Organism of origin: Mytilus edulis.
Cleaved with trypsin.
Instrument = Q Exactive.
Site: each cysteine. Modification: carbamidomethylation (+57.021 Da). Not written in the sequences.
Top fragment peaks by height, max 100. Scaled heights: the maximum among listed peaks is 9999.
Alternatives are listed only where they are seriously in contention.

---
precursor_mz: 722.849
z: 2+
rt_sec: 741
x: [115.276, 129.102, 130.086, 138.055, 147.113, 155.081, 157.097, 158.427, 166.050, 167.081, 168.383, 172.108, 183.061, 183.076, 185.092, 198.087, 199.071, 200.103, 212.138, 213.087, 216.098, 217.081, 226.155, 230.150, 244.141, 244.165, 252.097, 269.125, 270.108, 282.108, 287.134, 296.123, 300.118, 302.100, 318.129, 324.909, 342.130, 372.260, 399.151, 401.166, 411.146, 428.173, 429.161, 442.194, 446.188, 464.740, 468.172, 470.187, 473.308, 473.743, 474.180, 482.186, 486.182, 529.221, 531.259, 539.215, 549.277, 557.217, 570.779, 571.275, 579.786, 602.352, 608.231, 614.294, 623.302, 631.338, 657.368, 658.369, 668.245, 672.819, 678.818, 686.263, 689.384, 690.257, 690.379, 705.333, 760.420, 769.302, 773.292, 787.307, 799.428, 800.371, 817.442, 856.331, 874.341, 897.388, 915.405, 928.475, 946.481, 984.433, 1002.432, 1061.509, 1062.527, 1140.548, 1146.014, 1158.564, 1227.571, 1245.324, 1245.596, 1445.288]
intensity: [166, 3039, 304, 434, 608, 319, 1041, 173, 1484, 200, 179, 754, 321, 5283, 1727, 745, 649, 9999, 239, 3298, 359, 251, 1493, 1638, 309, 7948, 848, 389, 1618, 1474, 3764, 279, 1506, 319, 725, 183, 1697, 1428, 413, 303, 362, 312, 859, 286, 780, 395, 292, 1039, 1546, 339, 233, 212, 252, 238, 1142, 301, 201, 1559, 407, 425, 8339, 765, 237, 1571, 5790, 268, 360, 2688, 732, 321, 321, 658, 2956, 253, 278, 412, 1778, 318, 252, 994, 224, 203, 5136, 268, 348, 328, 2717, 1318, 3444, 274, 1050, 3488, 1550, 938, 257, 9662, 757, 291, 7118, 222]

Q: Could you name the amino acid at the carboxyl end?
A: Lysine, written K.

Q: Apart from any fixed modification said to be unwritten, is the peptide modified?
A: None to report.

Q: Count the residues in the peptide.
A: 14 residues long.

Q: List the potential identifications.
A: AQSPDEGASETKPK
Conf.: secure

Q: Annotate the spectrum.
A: 129.102 is y1-H2O, 130.086 is y1-NH3, 147.113 is y1, 157.097 is internal SP-CO, 167.081 is internal SP-H2O, 172.108 is a2, 183.076 is b2-NH3, 185.092 is internal SP, 198.087 is internal QS-H2O, 199.071 is internal SE-H2O, 200.103 is b2, 212.138 is internal TK-H2O, 213.087 is internal PD, 216.098 is internal QS, 217.081 is internal SE, 226.155 is y2-H2O, 230.150 is internal TK, 244.165 is y2, 269.125 is b3-H2O, 270.108 is b3-NH3, 282.108 is internal SPD-H2O, 287.134 is b3, 300.118 is internal SPD, 302.100 is internal DEG, 318.129 is internal SET, 342.130 is internal PDE, 372.260 is y3, 399.151 is internal PDEG, 429.161 is internal SPDE, 464.740 is y9-H2O(2+), 470.187 is internal PDEGA, 473.308 is y4, 473.743 is y9(2+), 482.186 is b5-NH3, 531.259 is y10(2+), 557.217 is internal PDEGAS, 570.779 is y11-H2O(2+), 571.275 is y11-NH3(2+), 579.786 is y11(2+), 602.352 is y5, 614.294 is y12-H2O(2+), 623.302 is y12(2+), 668.245 is b7-NH3, 678.818 is y13-NH3(2+), 689.384 is y6, 760.420 is y7, 799.428 is y8-H2O, 817.442 is y8, 928.475 is y9-H2O, 946.481 is y9, 1061.509 is y10, 1140.548 is y11-H2O, 1158.564 is y11, 1245.596 is y12

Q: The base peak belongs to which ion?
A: The m/z 200.103 peak is b2, meaning the first 2 residues (AQ), charge 1+.

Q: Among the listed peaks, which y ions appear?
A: y1, y2, y3, y4, y5, y6, y7, y8, y9, y10, y11 and y12.